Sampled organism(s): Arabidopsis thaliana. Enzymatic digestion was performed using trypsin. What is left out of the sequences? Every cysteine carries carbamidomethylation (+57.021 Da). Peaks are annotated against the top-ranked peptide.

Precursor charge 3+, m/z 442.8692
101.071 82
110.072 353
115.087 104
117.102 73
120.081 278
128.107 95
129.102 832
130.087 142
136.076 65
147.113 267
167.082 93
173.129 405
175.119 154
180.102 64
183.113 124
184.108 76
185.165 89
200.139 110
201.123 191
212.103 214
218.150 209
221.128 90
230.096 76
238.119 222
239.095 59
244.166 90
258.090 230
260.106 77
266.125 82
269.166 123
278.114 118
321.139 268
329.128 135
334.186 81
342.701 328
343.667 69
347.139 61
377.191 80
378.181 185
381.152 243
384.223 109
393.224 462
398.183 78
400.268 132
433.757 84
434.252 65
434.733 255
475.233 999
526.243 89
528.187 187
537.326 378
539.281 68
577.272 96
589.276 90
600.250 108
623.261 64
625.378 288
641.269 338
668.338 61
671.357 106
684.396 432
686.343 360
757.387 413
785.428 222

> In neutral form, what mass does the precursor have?
Using (m/z − 1.00728) × 3, the mass is 1325.586 Da.

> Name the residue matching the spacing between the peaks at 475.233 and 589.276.
Measured gap 114.043 versus residue mass 114.043: a match to asparagine (N).

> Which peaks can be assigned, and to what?
147.113 (y1+), 218.150 (y2+), 378.181 (y3+), 475.233 (y4+), 238.119 (y4++), 589.276 (y5+), 343.667 (y6++), 398.183 (b3+), 526.243 (b4+), 641.269 (b5+), 321.139 (b5++), 129.102 (y1-H2O+), 130.087 (y1-NH3+), 200.139 (y2-H2O+), 201.123 (y2-NH3+), 334.186 (b3-CH4SO+), 577.272 (b5-CH4SO+), 623.261 (b5-H2O+), 329.128 (PCA internal), 381.152 (HQD internal), 528.187 (M(+15.99)HQD internal), 101.071 (imm. Q), 110.072 (imm. H)

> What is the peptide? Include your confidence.
* IM(+15.99)HQDPNPCAK, probability 0.98